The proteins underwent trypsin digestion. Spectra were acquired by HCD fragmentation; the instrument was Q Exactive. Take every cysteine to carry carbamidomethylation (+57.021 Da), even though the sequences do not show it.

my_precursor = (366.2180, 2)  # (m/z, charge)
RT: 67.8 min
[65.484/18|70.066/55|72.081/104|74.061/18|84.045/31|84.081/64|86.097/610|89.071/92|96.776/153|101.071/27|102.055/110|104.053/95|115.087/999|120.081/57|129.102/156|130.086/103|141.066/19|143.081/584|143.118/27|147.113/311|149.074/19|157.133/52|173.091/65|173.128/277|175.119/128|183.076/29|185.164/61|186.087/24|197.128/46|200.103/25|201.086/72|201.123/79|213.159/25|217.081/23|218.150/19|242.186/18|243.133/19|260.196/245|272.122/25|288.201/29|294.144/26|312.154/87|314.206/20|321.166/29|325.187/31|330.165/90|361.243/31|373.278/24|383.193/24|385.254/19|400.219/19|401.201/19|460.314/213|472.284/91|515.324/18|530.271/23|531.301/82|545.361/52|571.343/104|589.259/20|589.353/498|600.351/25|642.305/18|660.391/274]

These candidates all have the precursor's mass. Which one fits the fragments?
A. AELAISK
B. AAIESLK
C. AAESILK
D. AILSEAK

C, which is AAESILK.

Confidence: confident, 99%
What each peak is: 115.09 a2; 86.10 immonium L/I; 143.08 b2; 589.35 y5; 147.11 y1; 173.13 int(SI-CO); 660.39 y6; 260.20 y2; 460.31 y4; 129.10 y1-H2O; 102.06 immonium E; 571.34 y5-H2O; 130.09 y1-NH3; 330.17 int(ESI); 312.15 int(ESI-H2O); 201.12 int(SI); 201.09 int(AE); 173.09 int(AE-CO); 84.08 immonium K-NH3; 84.05 immonium E-H2O; 183.08 int(AE-H2O); 272.12 b3; 373.28 y3; 217.08 int(ES); 314.21 int(SIL); 401.20 int(AESI); 242.19 y2-H2O